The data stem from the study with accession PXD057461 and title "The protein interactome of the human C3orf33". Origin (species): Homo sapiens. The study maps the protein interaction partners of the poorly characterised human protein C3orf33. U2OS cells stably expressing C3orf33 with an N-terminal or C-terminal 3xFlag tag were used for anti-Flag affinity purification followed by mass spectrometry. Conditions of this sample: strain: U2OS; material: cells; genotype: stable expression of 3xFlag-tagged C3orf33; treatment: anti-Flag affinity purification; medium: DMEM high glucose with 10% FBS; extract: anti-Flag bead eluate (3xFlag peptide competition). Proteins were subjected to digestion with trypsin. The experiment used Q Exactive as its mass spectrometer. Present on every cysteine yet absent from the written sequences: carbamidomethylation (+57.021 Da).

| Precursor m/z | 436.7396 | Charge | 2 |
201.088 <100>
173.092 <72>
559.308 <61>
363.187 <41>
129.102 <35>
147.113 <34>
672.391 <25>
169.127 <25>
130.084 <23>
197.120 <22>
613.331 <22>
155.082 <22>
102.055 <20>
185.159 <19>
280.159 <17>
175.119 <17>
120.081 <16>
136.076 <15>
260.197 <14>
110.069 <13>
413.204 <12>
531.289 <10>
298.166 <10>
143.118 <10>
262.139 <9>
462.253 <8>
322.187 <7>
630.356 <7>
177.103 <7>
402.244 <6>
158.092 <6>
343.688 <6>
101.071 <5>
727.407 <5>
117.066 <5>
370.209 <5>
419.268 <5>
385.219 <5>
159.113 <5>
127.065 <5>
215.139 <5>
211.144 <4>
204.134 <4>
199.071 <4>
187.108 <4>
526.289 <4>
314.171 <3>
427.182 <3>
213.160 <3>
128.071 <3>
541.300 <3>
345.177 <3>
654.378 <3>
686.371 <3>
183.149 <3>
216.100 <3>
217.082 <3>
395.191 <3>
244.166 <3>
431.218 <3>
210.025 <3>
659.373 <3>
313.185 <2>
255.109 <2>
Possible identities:
- AELPVTDK	99%
Modified residues: none
Precursor error: -0.5 ppm
Protein: Nuclear pore complex protein Nup214 (NUP214, P35658)
Protein positions: 349-356
What each peak is: b_2 = 201.088, a_2 = 173.092, y_5 = 559.308, y_3 = 363.187, y_1-H2O = 129.102, y_1 = 147.113, y_6 = 672.391, y_1-NH3 = 130.084, immonium E = 102.055, y_5²⁺ = 280.159, int(PVTD) = 413.204, y_2 = 262.139, y_4 = 462.253, int(LP) = 211.144, int(TD-H2O) = 199.071, b_3 = 314.171, y_5-H2O = 541.300, y_3-H2O = 345.177, y_6-H2O = 654.378, int(LP-CO) = 183.149, int(TD) = 217.082